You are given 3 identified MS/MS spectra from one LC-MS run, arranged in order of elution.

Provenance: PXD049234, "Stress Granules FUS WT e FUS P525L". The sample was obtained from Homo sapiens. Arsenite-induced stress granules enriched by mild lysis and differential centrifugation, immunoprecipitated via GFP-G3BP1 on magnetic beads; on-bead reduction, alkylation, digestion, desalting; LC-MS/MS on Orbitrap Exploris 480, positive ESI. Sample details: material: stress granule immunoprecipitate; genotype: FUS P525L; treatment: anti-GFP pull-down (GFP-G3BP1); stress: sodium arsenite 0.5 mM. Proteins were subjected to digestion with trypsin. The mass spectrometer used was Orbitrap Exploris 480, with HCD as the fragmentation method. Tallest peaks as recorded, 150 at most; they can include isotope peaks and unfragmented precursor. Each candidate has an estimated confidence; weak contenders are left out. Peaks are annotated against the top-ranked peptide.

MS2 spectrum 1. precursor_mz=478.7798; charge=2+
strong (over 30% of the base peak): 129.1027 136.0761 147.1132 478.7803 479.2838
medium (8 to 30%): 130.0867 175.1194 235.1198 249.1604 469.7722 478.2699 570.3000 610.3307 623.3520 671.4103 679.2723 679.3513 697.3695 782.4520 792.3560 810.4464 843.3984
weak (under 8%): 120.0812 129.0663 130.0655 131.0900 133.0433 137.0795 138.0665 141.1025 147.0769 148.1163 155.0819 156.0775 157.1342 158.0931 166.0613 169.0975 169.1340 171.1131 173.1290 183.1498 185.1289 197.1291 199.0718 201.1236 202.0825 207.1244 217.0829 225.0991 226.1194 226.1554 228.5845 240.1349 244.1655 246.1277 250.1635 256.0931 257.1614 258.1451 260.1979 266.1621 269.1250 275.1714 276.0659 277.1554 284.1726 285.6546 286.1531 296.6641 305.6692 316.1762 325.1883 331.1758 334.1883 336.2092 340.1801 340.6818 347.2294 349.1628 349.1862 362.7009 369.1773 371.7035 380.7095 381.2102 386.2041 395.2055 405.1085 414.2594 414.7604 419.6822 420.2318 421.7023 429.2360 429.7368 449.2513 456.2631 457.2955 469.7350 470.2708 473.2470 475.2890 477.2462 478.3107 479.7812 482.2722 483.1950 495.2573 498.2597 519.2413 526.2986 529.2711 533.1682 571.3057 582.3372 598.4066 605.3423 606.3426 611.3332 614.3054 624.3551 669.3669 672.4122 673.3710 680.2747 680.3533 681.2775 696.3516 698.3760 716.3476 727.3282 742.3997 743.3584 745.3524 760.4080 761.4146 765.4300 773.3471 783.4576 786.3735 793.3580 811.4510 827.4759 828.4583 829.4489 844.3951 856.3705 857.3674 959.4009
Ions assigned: 147.11 [y1 +K], 260.20 [y2 +L], 347.23 [y3 +S], 475.29 [y4 +Q], 671.41 [y6 +PV], 336.21 [y6++], 414.26 [y7++ +R], 286.15 [b2 +ER], 482.27 [b4 +PV], 610.33 [b5 +Q], 305.67 [b5++], 697.37 [b6 +S], 349.19 [b6++], 810.45 [b7 +L], 129.10 [y1-H2O], 130.09 [y1-NH3], 269.13 [b2-NH3], 296.66 [b5-H2O++], 679.35 [b6-H2O], 340.18 [b6-H2O++], 582.34 [a5], 669.37 [a6], 782.45 [a7], 469.77 [parent-H2O++], 478.78 [parent++], 325.19 [internal PVQ], 131.09 [y1-NH3 isotope], 148.12 [y1 isotope], 340.68 [b6-H2O++ isotope], 414.76 [y7++ isotope], 470.27 [parent-H2O++ isotope], 479.28 [parent++ isotope], 479.78 [parent++ 2nd isotope], 611.33 [b5 isotope], 672.41 [y6 isotope], 680.35 [b6-H2O isotope], 698.38 [b6 isotope], 783.46 [a7 isotope], 811.45 [b7 isotope]
Interpretation: ERPVQSLK, secure
Modified residues: none
Calculated monoisotopic mass: 955.5451 Da
Bond coverage: 6 of 7
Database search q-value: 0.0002
Taxon: Homo sapiens

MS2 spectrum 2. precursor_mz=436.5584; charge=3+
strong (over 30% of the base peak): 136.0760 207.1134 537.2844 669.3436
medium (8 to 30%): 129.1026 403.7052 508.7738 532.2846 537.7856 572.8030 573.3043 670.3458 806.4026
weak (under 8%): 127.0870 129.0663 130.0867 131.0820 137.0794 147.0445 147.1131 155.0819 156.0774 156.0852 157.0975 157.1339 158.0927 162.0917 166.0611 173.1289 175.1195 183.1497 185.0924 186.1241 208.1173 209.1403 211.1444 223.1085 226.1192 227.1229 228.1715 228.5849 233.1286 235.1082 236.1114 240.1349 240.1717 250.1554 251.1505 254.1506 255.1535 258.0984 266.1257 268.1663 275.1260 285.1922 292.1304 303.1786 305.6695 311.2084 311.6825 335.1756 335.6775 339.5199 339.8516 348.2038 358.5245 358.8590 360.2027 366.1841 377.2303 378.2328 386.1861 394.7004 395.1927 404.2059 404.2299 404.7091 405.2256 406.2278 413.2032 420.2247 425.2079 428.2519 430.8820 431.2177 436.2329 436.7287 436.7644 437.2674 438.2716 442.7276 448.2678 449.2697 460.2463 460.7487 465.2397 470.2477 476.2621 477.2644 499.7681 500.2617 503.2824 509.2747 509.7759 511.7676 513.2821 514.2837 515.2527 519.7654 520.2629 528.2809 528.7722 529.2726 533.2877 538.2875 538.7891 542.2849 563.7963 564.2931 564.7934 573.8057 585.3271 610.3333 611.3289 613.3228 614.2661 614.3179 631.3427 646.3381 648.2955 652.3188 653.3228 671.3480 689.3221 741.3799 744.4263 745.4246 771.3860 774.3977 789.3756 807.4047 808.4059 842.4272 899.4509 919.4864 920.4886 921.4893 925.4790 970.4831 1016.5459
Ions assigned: 175.12 [y1 +R], 303.18 [y2 +Q], 404.23 [y3 +T], 532.28 [y4 +Q], 669.34 [y5 +H], 335.18 [y5++], 806.40 [y6 +H], 403.71 [y6++], 919.49 [y7 +L], 460.25 [y7++], 1016.55 [y8 +P], 508.77 [y8++], 339.52 [y8+++], 537.28 [y9++ +G], 358.52 [y9+++], 572.80 [y10++ +A], 235.11 [b2 +YA], 292.13 [b3 +G], 158.09 [y1-NH3], 515.25 [y4-NH3], 652.32 [y5-NH3], 789.38 [y6-NH3], 394.70 [y6-H2O++], 395.19 [y6-NH3++], 499.77 [y8-H2O++], 500.26 [y8-NH3++], 528.28 [y9-H2O++], 528.77 [y9-NH3++], 563.80 [y10-H2O++], 564.29 [y10-NH3++], 207.11 [a2], 430.88 [parent-NH3+++], 127.09 [internal GP-CO], 129.07 [internal AG], 155.08 [internal GP], 183.15 [internal PL-CO], 211.14 [internal PL], 226.12 [internal AGP], 251.15 [internal LH], 266.13 [internal HQ], 268.17 [internal GPL], 275.13 [internal HH], 348.20 [internal PLH], 405.23 [internal GPLH], 613.32 [internal PLHHQ], 136.08 [imm(Y)], 137.08 [imm(Y) isotope], 156.09 [internal GP isotope], 208.12 [a2 isotope], 227.12 [internal AGP isotope], 236.11 [b2 isotope], 335.68 [y5++ isotope], 339.85 [y8+++ isotope], 358.86 [y9+++ isotope], 404.21 [y6++ isotope], 404.71 [y6++ 2nd isotope], 406.23 [internal GPLH isotope], 431.22 [parent-NH3+++ isotope], 460.75 [y7++ isotope], 509.27 [y8++ isotope], 509.78 [y8++ 2nd isotope], 529.27 [y9-NH3++ isotope], 533.29 [y4 isotope], 537.79 [y9++ isotope], 538.29 [y9++ 2nd isotope], 538.79 [y9++ 3rd isotope], 564.79 [y10-NH3++ isotope], 573.30 [y10++ isotope], 573.81 [y10++ 2nd isotope], 653.32 [y5-NH3 isotope], 670.35 [y5 isotope], 671.35 [y5 2nd isotope], 807.40 [y6 isotope], 808.41 [y6 2nd isotope], 920.49 [y7 isotope], 921.49 [y7 2nd isotope]
Interpretation: YAGPLHHQTQR, secure
Modified residues: none
Calculated monoisotopic mass: 1306.6531 Da
Bond coverage: 10 of 10
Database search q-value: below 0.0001
Taxon: Homo sapiens

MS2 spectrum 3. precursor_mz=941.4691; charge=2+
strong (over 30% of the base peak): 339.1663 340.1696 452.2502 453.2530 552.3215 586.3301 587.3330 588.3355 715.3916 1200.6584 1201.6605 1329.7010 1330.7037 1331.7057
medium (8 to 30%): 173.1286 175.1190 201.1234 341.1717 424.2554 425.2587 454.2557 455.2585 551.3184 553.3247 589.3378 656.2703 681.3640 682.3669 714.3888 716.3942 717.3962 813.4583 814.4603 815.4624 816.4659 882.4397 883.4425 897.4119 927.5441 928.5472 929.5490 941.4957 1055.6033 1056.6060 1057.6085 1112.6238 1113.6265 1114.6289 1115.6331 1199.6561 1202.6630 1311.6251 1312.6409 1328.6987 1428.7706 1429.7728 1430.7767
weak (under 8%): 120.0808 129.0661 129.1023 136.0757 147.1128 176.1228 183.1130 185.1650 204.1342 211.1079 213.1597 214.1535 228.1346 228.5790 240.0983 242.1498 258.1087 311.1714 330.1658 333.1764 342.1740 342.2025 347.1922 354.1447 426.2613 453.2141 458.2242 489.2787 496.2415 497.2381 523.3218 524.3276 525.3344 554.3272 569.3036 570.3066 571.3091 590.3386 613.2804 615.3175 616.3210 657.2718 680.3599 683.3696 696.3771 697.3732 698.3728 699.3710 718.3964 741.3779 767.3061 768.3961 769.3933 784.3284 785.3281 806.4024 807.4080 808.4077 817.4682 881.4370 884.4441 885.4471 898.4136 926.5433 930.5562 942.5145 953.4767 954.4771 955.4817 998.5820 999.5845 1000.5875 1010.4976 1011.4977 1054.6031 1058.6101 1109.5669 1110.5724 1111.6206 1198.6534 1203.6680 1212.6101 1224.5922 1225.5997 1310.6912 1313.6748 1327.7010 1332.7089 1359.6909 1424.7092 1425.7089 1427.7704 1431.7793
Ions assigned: 147.11 [y1 +K], 204.13 [y2 +G], 333.18 [y3 +E], 496.24 [y4 +Y], 656.27 [y5 +C[+57.0215]], 784.33 [y6 +Q], 897.41 [y7 +L], 1010.50 [y8 +I], 1109.57 [y9 +V], 1224.59 [y10 +D], 1311.63 [y11 +S], 1424.71 [y12 +L], 201.12 [b2 +SL], 330.17 [b3 +E], 458.22 [b4 +Q], 571.31 [b5 +L], 129.10 [y1-H2O], 767.31 [y6-NH3], 497.24 [y8-NH3++], 183.11 [b2-H2O], 173.13 [a2], 136.08 [imm(Y)], 657.27 [y5 isotope], 785.33 [y6 isotope], 898.41 [y7 isotope], 1011.50 [y8 isotope], 1110.57 [y9 isotope], 1225.60 [y10 isotope], 1425.71 [y12 isotope]
Interpretation: SLEQLSDVILQC[+57.0215]YEGK, probable
Modified residues: carbamidomethylation on C12
Calculated monoisotopic mass: 1880.9190 Da
Bond coverage: 14 of 15
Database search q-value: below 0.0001
Taxon: Homo sapiens